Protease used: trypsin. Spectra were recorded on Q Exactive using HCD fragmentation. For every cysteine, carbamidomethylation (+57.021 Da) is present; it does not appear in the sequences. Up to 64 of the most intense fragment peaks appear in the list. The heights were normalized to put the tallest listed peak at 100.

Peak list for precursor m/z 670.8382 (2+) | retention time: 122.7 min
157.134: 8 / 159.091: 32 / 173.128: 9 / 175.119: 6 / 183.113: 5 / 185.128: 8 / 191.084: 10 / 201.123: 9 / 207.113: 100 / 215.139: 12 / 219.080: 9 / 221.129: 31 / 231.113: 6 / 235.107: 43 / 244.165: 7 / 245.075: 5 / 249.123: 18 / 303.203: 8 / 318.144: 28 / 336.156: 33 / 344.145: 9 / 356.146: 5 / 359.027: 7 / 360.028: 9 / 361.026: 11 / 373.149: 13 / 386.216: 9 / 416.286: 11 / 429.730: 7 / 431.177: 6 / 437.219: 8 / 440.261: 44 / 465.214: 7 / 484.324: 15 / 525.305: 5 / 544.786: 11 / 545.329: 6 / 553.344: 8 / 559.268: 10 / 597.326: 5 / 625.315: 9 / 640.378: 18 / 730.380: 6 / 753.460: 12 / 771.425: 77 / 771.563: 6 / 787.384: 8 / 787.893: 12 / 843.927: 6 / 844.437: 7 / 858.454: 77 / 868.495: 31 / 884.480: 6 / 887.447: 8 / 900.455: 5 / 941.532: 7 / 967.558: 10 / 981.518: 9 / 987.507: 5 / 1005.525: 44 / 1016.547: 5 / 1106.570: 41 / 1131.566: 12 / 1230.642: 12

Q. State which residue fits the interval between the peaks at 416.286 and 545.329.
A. The spacing of 129.043 matches glutamate (E), whose residue mass is 129.043.

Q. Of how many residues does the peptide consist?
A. The peptide has 12 residues.

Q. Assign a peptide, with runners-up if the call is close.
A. SFTFSPEELGVK
Confidence in the match: 99%

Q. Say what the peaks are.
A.
| m/z | ion |
|---|---|
| 207.113 | a2 |
| 771.425 | y7 |
| 858.454 | y8 |
| 1005.525 | y9 |
| 235.107 | b2 |
| 1106.570 | y10 |
| 336.156 | b3 |
| 221.129 | internal-FT-CO |
| 318.144 | b3-H2O |
| 249.123 | internal-FT |
| 416.286 | y4 |
| 544.786 | y10-H2O++ |
| 625.315 | internal-PEELGV |
| 386.216 | y7++ |
| 303.203 | y3 |
| 465.214 | b4-H2O |
| 429.730 | y8++ |
| 231.113 | internal-FT-H2O |
| 545.329 | y5 |
| 356.146 | internal-PEE |
| 987.507 | y9-H2O |

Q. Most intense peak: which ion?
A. m/z: 207.113 | Ion: a2 | Description: the first 2 residues (SF), charge 1+, minus CO